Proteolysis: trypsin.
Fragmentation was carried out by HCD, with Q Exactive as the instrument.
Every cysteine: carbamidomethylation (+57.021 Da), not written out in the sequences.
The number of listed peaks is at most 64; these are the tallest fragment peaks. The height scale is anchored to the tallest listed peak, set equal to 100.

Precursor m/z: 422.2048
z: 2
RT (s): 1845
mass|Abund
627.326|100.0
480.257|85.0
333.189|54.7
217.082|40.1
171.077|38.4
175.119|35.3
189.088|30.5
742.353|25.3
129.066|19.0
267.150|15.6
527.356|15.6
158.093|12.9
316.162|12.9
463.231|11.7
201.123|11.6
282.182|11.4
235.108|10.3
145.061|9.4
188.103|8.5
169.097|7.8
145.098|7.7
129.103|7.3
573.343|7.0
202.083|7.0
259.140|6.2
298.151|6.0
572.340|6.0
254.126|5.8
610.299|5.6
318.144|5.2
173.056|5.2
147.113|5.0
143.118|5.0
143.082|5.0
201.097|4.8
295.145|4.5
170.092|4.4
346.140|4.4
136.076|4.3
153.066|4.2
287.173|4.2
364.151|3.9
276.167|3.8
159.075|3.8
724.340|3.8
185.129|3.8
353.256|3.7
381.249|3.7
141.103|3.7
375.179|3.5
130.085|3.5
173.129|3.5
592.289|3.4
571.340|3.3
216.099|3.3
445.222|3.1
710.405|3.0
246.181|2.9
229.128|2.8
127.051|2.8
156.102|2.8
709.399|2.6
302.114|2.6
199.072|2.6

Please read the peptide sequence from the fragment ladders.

The precursor at m/z 422.2048, charge 2+, has a neutral mass of 842.395 Da.

y ions in order from the C-terminus, measured from water plus a proton (19.018):
y1 175.119: +156.101 = R
y2 276.167: +101.048 = T
y3 333.189: +57.022 = G
y4 480.257: +147.068 = F
y5 627.326: +147.069 = F
y6 742.353: +115.027 = a mass that would fit D
Delta mass, final y ion to intact peptide (MH+): 101.05 = T

b ions in order from the N-terminus, measured from a proton (1.007):
b2 217.082: +216.075 = a gap (could be D + T, or E + S, in either order)
b3 364.151: +147.069 = F

These singly charged ions give only part of the sequence: T<gap 115.027>FFGTR.

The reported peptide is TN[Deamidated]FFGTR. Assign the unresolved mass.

N[Deamidated] accounts for the 115.027 gap (calc. 115.027).
Its calculated mass is 842.392 Da, and the precursor gives 842.395.

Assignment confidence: 0.99
Ion assignments:
m/z 627.33: y5
m/z 480.26: y4
m/z 333.19: y3
m/z 217.08: b2
m/z 175.12: y1
m/z 189.09: a2
m/z 742.35: y6
m/z 267.15: internal-FF-CO
m/z 158.09: y1-NH3
m/z 316.16: y3-NH3
m/z 463.23: y4-NH3
m/z 259.14: y2-NH3
m/z 610.30: y5-NH3
m/z 295.15: internal-FF
m/z 346.14: b3-H2O
m/z 364.15: b3
m/z 276.17: y2
m/z 159.08: internal-GT
m/z 724.34: y6-H2O
m/z 199.07: b2-H2O